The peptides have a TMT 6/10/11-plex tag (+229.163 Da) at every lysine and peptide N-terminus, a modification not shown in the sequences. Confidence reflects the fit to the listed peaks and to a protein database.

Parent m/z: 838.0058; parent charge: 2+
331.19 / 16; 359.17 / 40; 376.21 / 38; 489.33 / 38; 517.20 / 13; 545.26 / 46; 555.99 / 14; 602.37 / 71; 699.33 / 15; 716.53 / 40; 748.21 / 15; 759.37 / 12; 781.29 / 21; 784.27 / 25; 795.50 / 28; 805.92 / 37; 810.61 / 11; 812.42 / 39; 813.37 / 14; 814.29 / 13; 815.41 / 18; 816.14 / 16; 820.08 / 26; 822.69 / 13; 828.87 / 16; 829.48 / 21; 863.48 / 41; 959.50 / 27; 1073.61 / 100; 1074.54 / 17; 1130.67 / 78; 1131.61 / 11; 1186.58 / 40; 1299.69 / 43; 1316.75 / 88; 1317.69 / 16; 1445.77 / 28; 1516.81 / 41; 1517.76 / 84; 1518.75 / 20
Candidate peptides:
1. EWGPIFNILK [secure, 99%]
Monoisotopic mass: 1673.9911 Da
Precursor mass error: +3.6 ppm
Matched intensity: 66%
Bonds covered: 9 of 9
From protein: LINE-1 retrotransposable element ORF1 protein (L1RE1, Q9UN81)
Neutral mass: 1673.997 Da
Order not fixed by the main ion series: none
Assigned peaks:
y1 +K: 376.21
y2 +L: 489.33
y3 +I: 602.37
y4 +N: 716.53
y5 +F: 863.48
y7 +PI: 1073.61
y8 +G: 1130.67
y9 +W: 1316.75
b1 +E: 359.17
b2 +W: 545.26
b4 +GP: 699.33
b5 +I: 812.42
b6 +F: 959.50
b8 +NI: 1186.58
b9 +L: 1299.69
a1: 331.19
a2: 517.20
p-H2O++: 828.87
b5 isotope: 813.37
y7 isotope: 1074.54
y8 isotope: 1131.61
y9 isotope: 1317.69

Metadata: The sample under study is from Homo sapiens. The protease used was trypsin. Mass spectrometer: Orbitrap Fusion Lumos. Fragmentation method: CID. Fragment m/z values are accurate only to about 0.5.